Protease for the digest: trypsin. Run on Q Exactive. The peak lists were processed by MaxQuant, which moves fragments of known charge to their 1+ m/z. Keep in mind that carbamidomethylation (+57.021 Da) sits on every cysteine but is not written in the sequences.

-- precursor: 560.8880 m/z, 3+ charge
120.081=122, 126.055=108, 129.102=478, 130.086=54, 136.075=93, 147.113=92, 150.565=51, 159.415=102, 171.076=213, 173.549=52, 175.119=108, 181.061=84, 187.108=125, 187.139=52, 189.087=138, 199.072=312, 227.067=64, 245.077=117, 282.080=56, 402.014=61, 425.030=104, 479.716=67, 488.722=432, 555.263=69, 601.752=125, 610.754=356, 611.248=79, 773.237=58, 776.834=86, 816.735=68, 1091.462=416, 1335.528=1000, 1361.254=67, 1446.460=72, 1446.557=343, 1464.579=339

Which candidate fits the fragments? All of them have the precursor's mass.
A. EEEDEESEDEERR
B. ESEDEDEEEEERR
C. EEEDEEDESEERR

B. Ion types: b and y; matched: 1 for A, 6 for B and 1 for C.

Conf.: 99%
Annotation: y1 (175.119) | a2 (189.087) | b2-H2O (199.072) | int ED-H2O (227.067) | int ED (245.077) | y7-H2O++ (479.716) | y7++ (488.722) | y9-H2O++ (601.752) | y9++ (610.754) | y8 (1091.462) | y10 (1335.528) | y11-H2O (1446.557) | y11 (1464.579)